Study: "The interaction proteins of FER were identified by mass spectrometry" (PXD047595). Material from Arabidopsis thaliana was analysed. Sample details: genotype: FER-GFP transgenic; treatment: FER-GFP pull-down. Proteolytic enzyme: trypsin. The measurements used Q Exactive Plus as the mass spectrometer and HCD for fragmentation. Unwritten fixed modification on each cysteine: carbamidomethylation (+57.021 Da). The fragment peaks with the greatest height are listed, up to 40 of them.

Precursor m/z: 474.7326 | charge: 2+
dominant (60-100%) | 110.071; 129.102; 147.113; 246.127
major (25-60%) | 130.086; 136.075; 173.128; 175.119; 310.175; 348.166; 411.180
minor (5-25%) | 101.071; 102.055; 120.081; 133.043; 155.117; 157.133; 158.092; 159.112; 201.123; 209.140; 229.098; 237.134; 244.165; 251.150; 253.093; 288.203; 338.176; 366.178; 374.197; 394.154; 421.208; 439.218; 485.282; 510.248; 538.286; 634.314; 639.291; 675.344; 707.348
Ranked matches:
  CLHVEYK (confident)
Precursor error: -3.0 ppm; Intensity explained: 70%; Backbone bonds with an ion: 5 of 6; Precursor neutral mass: 947.451 Da
Fragment annotation: 147.113 (y1), 310.175 (y2), 439.218 (y3), 538.286 (y4), 675.344 (y5), 338.176 (y5++), 411.180 (b3), 510.248 (b4), 639.291 (b5), 129.102 (y1-H2O), 130.086 (y1-NH3), 421.208 (y3-H2O), 133.043 (a1), 246.127 (a2), 209.140 (internal HV-CO), 237.134 (internal HV), 251.150 (internal LH), 348.166 (internal HVE-H2O), 366.178 (internal HVE), 102.055 (E immonium), 110.071 (H immonium), 136.075 (Y immonium)